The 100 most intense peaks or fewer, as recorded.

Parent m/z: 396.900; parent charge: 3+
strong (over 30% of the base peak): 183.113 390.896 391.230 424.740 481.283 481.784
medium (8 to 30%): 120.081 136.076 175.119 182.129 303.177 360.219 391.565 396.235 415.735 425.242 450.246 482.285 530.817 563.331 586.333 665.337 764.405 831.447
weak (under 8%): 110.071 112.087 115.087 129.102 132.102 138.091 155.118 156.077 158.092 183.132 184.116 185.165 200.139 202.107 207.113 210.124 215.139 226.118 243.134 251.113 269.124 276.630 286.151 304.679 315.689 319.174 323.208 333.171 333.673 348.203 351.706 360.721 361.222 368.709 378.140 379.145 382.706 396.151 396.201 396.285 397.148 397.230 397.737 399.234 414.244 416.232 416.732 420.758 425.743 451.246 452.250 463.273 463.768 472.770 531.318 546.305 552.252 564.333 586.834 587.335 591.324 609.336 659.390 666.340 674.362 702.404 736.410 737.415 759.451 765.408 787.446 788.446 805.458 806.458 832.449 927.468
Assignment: QVLERLFQR
Est. probability: 99%
Mods: none
Molecular formula: C53H89N17O14
Intensity explained: 64%
Cleavages seen: 8 of 8
Taxon: Homo sapiens
What each peak is: 175.119 (y1) | 303.177 (y2) | 450.246 (y3) | 563.331 (y4) | 360.219 (y5(2+)) | 424.740 (y6(2+)) | 481.283 (y7(2+)) | 530.817 (y8(2+)) | 158.092 (y1-NH3) | 286.151 (y2-NH3) | 546.305 (y4-NH3) | 702.404 (y5-NH3) | 351.706 (y5-NH3(2+)) | 831.447 (y6-NH3) | 415.735 (y6-H2O(2+)) | 472.770 (y7-NH3(2+)) | 210.124 (b2-H2O) | 323.208 (b3-H2O) | 609.336 (b5-NH3) | 304.679 (b5-H2O(2+)) | 200.139 (a2) | 390.896 (prec-H2O(3+)) | 215.139 (internal LE-CO) | 243.134 (internal LE) | 399.234 (internal LER) | 112.087 (immonium R-NH3) | 120.081 (immonium F) | 360.721 (y5(2+)+i) | 361.222 (y5(2+)+2i) | 391.230 (prec-H2O(3+)+i) | 391.565 (prec-H2O(3+)+2i) | 425.242 (y6(2+)+i) | 425.743 (y6(2+)+2i) | 451.246 (y3+i) | 481.784 (y7(2+)+i) | 482.285 (y7(2+)+2i) | 531.318 (y8(2+)+i) | 564.333 (y4+i) | 832.449 (y6-NH3+i)

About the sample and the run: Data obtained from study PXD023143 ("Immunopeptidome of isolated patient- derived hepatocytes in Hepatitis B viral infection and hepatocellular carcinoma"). The specimen is from Homo sapiens. Recorded for this sample: extract: HLA-I bound peptides (immunoprecipitation). These peptides were analyzed without prior protease digestion. The spectra come from Orbitrap Fusion Lumos, and fragmentation was by HCD.